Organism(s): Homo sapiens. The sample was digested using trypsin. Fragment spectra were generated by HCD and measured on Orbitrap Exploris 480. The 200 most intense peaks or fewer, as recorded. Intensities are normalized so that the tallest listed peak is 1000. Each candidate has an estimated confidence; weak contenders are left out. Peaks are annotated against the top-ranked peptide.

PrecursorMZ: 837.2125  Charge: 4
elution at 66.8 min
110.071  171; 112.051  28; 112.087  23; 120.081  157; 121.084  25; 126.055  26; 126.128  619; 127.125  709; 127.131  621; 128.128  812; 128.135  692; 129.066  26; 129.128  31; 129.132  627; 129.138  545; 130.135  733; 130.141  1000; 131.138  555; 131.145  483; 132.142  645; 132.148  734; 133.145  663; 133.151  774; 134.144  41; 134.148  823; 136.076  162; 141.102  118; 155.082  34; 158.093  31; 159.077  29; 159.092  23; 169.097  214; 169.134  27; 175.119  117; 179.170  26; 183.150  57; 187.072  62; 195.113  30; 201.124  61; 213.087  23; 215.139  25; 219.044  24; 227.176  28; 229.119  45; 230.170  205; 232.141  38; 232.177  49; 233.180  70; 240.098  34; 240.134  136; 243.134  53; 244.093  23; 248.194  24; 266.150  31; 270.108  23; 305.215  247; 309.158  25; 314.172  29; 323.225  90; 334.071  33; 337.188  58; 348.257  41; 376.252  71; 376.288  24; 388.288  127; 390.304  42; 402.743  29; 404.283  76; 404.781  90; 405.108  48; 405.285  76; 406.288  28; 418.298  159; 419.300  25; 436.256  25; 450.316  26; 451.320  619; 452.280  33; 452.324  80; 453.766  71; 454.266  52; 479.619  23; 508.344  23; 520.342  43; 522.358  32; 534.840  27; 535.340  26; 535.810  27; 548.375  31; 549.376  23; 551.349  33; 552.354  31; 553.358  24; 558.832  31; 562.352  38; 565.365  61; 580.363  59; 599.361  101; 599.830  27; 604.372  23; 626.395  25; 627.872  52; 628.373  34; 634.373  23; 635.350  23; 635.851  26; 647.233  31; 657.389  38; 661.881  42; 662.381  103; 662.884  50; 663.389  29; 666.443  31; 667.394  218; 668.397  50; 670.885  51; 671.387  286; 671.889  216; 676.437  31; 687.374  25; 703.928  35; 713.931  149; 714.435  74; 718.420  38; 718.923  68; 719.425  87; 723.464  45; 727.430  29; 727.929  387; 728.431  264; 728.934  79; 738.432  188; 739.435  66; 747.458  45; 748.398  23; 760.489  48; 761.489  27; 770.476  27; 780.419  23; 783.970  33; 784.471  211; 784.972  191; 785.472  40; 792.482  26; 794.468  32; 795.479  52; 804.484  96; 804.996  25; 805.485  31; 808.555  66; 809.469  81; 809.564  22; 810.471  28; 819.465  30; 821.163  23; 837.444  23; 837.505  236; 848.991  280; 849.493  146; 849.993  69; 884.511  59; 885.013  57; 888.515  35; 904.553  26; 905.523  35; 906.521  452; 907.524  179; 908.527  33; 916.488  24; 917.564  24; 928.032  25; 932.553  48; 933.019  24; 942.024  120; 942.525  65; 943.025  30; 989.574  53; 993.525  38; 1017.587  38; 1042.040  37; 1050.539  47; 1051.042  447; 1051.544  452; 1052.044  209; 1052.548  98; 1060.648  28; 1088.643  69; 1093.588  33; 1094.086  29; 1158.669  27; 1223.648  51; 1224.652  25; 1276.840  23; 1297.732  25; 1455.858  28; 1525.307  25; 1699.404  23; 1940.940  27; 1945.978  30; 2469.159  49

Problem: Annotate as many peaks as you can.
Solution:
- 451.320: y1 +K[TMTpro]
- 580.363: y2 +E
- 667.394: y3 +S
- 738.432: y4 +A
- 809.469: y5 +A
- 906.521: y6 +P
- 453.766: y6^2
- 376.252: b1 +[TMTpro]-A
- 808.555: b2 +K[TMTpro]
- 404.781: b2^2
- 534.840: b4^2 +PY
- 599.361: b5^2 +E
- 627.872: b6^2 +G
- 671.387: b7^2 +S
- 727.929: b8^2 +I
- 784.471: b9^2 +L
- 848.991: b10^2 +E
- 884.511: b11^2 +A
- 942.024: b12^2 +D
- 993.525: b13^2 +C
- 1051.042: b14^2 +D
- 562.352: y2-H2O
- 888.515: y6-H2O
- 662.381: b7-H2O^2
- 718.923: b8-H2O^2
- 933.019: b12-H2O^2
- 1042.040: b14-H2O^2
- 348.257: a1
- 141.102: int(PA-CO)
- 159.077: int(AS)
- 169.097: int(PA)
- 187.072: int(EG)
- 201.124: int(SI)
- 215.139: int(LE-CO)
- 219.044: int(DC)
- 227.176: int(IL)
- 229.119: int(DI)
- 240.134: int(PAA)
- 243.134: int(LE)
- 314.172: int(LEA)
- 334.071: int(DCD)
- 405.108: int(ADCD)
- 136.076: Y immonium
- 305.215: cleaved tag
- 126.128: tag reporter
- 127.125: tag reporter
- 127.131: tag reporter
- 128.128: tag reporter
- 128.135: tag reporter
- 129.128: tag reporter
- 129.132: tag reporter
- 129.138: tag reporter
- 130.135: tag reporter
- 130.141: tag reporter
- 131.138: tag reporter
- 131.145: tag reporter
- 132.142: tag reporter
- 132.148: tag reporter
- 133.145: tag reporter
- 133.151: tag reporter
- 134.144: tag reporter
- 134.148: tag reporter
- 405.285: b2^2 isotope
- 452.324: y1 isotope
- 454.266: y6^2 isotope
- 535.340: b4^2 isotope
- 628.373: b6^2 isotope
- 662.884: b7-H2O^2 isotope
- 663.389: b7-H2O^2 2nd isotope
- 668.397: y3 isotope
- 671.889: b7^2 isotope
- 719.425: b8-H2O^2 isotope
- 728.431: b8^2 isotope
- 728.934: b8^2 2nd isotope
- 739.435: y4 isotope
- 784.972: b9^2 isotope
- 785.472: b9^2 2nd isotope
- 809.564: b2 isotope
- 810.471: y5 isotope
- 849.493: b10^2 isotope
- 849.993: b10^2 2nd isotope
- 885.013: b11^2 isotope
- 907.524: y6 isotope
- 908.527: y6 2nd isotope
- 942.525: b12^2 isotope
- 943.025: b12^2 2nd isotope
- 1051.544: b14^2 isotope
- 1052.044: b14^2 2nd isotope
- 1052.548: b14^2 3rd isotope

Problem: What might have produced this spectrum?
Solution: [TMTpro]-AK[TMTpro]PYEGSILEADCDILIPAASEK[TMTpro] (almost certain)

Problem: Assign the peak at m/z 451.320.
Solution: The signal at m/z 451.320 is annotated y1: the last residue (K), charge 1+.